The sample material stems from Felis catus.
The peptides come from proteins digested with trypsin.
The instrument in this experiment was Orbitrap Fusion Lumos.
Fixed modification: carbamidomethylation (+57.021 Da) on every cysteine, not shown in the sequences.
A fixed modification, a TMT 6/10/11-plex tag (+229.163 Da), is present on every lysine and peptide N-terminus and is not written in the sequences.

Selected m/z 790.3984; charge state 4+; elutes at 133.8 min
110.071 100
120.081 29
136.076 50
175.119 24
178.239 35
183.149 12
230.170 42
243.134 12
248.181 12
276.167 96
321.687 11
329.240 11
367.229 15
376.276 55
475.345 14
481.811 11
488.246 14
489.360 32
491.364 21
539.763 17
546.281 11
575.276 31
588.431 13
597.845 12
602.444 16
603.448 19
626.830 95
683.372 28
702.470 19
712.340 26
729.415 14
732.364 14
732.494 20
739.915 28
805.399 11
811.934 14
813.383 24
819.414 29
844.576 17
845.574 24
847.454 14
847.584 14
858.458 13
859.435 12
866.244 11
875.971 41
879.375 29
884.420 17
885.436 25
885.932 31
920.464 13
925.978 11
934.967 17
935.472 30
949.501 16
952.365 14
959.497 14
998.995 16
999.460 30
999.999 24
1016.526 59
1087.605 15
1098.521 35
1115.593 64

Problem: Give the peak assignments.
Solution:
y1	175.12
y2	276.17
y4	488.25
y5	575.28
y6	712.34
y7	813.38
y8	884.42
y9	999.46
y10	1098.52
b4	729.42
b5	858.46
b6	959.50
b7	1016.53
b8	1115.59
b9^2+	626.83
b10^2+	683.37
b11^2+	739.92
b13^2+	811.93
b14^2+	847.45
b15^2+	875.97
b16^2+	949.50
a8	1087.61
Imm-H	110.07
Imm-F	120.08
Imm-Y	136.08
tag ion	230.17

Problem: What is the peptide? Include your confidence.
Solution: WLAEETGVHIISGAGFYVDATHSPDTR, 99%

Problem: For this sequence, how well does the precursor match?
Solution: The calculated m/z comes out at 790.3991, for an error of -0.8 ppm.

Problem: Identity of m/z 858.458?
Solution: m/z 858.458 is labelled b5, which refers to the first 5 residues (WLAEE), charge 1+.

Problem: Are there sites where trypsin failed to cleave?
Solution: None.